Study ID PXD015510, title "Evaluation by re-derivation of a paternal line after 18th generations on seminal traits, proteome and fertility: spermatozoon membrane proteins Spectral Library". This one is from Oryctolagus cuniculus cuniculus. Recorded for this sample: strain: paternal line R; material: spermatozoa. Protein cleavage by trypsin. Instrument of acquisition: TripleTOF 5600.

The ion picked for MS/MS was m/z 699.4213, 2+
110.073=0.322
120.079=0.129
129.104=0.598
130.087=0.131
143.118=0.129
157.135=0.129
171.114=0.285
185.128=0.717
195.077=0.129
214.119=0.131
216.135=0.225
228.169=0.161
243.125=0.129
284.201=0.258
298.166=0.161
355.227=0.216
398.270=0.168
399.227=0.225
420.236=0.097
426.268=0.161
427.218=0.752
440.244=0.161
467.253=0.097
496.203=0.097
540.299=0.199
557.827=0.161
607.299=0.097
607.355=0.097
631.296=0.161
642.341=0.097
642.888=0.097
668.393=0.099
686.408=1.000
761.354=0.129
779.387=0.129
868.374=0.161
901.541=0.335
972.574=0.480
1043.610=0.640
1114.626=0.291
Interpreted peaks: 686.408: y6, 901.541: y8, 972.574: y9, 1043.610: y10, 1114.626: y11, 557.827: y11^2, 607.355: y12^2, 642.888: y13^2, 185.128: b2, 284.201: b3, 426.268: b5, 129.104: y1-18, 130.087: y1-17, 668.393: y6-18, 157.135: a2, 143.118: internal AV-28, 171.114: internal AV, 214.119: internal AAA, 216.135: internal SK, 427.218: internal PTVE, 540.299: internal PTVEI
Leading candidate: IAVAAASKPTVEIK
Posterior probability: 99%
Formula: C63H112N16O19
Calculated monoisotopic mass: 1396.8290 Da
Intensity explained: 71%
Cleavages seen: 7 of 13
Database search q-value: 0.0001
Taxon: Oryctolagus cuniculus
Precursor neutral mass: 1396.828 Da
Order not shown by the fragments: S7-K8, P9-K14